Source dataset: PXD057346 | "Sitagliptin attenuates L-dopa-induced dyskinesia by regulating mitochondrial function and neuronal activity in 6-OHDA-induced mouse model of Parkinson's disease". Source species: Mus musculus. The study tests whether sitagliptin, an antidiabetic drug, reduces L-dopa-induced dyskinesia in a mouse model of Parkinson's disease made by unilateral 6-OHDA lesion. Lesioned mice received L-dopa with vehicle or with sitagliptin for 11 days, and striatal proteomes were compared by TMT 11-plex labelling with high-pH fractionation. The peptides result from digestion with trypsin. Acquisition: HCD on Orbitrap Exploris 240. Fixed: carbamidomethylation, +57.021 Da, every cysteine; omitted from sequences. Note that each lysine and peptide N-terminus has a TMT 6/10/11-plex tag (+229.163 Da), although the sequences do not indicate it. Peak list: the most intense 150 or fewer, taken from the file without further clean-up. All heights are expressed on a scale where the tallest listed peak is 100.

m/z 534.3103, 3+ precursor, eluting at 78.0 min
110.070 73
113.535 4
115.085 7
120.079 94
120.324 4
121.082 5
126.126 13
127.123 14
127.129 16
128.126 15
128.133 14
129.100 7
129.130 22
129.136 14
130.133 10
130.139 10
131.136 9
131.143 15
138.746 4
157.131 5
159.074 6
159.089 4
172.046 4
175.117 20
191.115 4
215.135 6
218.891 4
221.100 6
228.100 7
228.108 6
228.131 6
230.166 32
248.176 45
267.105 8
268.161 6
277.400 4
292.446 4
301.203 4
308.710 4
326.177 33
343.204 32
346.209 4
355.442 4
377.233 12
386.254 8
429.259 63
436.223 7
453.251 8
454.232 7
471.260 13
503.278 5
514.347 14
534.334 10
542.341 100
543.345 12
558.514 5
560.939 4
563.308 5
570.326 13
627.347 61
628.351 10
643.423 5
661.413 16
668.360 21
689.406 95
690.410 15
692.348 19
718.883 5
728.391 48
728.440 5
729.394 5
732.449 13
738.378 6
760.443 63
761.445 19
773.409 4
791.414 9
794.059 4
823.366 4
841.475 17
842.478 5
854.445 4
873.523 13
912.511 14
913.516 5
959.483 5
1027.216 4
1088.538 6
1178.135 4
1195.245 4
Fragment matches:
- 120.08: Imm-F
- 121.08: Imm-F M+1
- 126.13: tag reporter
- 127.12: tag reporter
- 127.13: tag reporter
- 128.13: tag reporter
- 128.13: tag reporter
- 129.13: tag reporter
- 129.14: tag reporter
- 130.13: tag reporter
- 130.14: tag reporter
- 131.14: tag reporter
- 131.14: tag reporter
- 159.07: int. TG
- 175.12: y1
- 215.14: int. LT
- 228.13: int. VQ
- 230.17: cleaved tag
- 301.20: b1
- 326.18: y3-17
- 343.20: y3
- 429.26: b2
- 453.25: y4-18
- 454.23: y4-17
- 471.26: y4
- 514.35: a3
- 542.34: b3
- 543.35: b3 M+1
- 570.33: y5
- 627.35: y6
- 628.35: y6 M+1
- 661.41: a4
- 689.41: b4
- 690.41: b4 M+1
- 728.39: y7
- 729.39: y7 M+1
- 732.45: a5
- 760.44: b5
- 761.45: b5 M+1
- 841.48: y8
- 842.48: y8 M+1
- 873.52: b6
- 912.51: y9
- 913.52: y9 M+1
Proposed peptide: AQLFALTGVQPAR (confidence 99%)
PTMs: only the fixed ones | Molecular formula: C70[13C]4H122N19[15N]O19 | Monoisotopic mass: 1599.9300 Da | Precursor error: -13.0 ppm | Matched intensity: 73% | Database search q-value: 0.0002 | Source protein: Ubiquitin carboxyl-terminal hydrolase 14 (Usp14, Q9JMA1) | Species: Mus musculus | Measured neutral mass: 1599.909 Da | Residues whose order the peaks leave open: P11-A12